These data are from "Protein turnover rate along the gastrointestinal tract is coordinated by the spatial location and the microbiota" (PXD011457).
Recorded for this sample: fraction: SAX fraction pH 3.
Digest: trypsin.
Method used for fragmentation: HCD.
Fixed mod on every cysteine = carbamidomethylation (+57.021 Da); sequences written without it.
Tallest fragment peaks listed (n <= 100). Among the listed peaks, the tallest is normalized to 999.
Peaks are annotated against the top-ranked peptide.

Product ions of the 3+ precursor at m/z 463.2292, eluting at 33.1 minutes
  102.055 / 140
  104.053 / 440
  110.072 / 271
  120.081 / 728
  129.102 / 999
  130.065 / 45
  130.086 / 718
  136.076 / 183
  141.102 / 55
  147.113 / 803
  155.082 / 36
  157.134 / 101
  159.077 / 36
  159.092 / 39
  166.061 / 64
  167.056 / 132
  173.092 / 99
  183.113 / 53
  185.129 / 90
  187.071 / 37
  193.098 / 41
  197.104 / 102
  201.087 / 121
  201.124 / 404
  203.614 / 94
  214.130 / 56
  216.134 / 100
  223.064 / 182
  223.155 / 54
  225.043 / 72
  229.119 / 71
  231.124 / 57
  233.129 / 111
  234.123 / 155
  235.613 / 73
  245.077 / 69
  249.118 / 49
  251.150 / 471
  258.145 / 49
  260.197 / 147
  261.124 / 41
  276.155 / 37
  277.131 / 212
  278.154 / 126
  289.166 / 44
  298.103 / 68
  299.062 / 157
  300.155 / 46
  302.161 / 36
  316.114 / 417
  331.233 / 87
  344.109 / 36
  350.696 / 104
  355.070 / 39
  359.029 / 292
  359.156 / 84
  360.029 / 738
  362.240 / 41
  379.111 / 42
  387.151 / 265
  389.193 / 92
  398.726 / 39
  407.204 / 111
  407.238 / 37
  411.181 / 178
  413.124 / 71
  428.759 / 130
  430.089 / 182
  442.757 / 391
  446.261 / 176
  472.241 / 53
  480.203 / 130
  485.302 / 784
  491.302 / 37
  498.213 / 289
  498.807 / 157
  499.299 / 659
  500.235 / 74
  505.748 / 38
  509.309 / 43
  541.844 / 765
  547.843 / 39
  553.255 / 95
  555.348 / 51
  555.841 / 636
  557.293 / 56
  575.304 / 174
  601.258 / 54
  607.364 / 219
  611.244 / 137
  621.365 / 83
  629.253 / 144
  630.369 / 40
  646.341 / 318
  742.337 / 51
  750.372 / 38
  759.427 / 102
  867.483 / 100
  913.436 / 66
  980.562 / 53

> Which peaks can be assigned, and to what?
- 147.11: y(1)
- 260.20: y(2)
- 331.23: y(3)
- 446.26: y(4)
- 575.30: y(5)
- 646.34: y(6)
- 759.43: y(7)
- 251.15: b(2)
- 411.18: b(3)
- 498.21: b(4)
- 629.25: b(5)
- 742.34: b(6)
- 129.10: y(1)-H2O
- 130.09: y(1)-NH3
- 557.29: y(5)-H2O
- 480.20: b(4)-H2O
- 611.24: b(5)-H2O
- 223.16: a(2)
- 601.26: a(5)
- 298.10: int AED-H2O
- 300.16: int DAI
- 316.11: int AED
- 379.11: int CSM
- 387.15: int AEDA
- 102.06: imm(E)
- 104.05: imm(M)
- 110.07: imm(H)

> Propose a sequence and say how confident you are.
1) LHCSMLAEDAIK 0.99

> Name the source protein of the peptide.
Iron-sulfur cluster assembly enzyme ISCU (Iscu, Q9D7P6), residues 137 to 148.

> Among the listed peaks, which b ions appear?
b2, b3, b4, b5 and b6.

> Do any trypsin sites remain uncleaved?
None.